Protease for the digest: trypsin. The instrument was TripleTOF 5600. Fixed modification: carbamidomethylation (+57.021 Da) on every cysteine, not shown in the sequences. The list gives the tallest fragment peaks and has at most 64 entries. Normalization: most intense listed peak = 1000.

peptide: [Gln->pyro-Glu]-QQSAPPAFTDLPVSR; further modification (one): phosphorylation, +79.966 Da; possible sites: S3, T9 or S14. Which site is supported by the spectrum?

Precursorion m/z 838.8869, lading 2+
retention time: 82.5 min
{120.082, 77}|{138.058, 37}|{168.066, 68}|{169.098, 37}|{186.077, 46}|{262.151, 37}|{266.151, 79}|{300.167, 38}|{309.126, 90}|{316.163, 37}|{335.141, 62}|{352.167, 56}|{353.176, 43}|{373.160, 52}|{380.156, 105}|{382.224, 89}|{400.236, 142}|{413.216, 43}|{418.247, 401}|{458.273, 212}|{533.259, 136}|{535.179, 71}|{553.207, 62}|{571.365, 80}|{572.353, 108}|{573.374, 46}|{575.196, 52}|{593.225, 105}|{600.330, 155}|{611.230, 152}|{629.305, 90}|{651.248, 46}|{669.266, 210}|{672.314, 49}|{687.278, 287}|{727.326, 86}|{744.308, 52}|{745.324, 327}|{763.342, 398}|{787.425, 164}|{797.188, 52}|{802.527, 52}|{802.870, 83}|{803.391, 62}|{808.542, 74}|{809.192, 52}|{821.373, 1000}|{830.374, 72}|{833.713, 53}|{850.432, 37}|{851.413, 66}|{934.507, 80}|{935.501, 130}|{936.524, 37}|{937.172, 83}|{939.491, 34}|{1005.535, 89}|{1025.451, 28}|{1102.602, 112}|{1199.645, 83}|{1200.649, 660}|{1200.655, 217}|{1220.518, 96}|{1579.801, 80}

For y11(2+) at 600.330, y7 at 787.425 and y10 at 1102.602, S3 gives a match and placement on T9 gives none. What is seen for y4 at 458.273, y11(2+) at 600.330 and y7 at 787.425 fits S3 and does not fit S14. The site turns out to be S3: [Gln->pyro-Glu]-QQS[Phospho]APPAFTDLPVSR.

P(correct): 99%
Peak assignments: 120.08 [imm F], 262.15 [y2], 309.13 [b3-H3PO4], 380.16 [b4-H3PO4], 458.27 [y4], 571.37 [y5], 575.20 [b5], 600.33 [y11(2+)], 787.43 [y7], 830.37 [p-NH3(2+)], 934.51 [y8], 1005.54 [y9], 1102.60 [y10], 1199.65 [y11]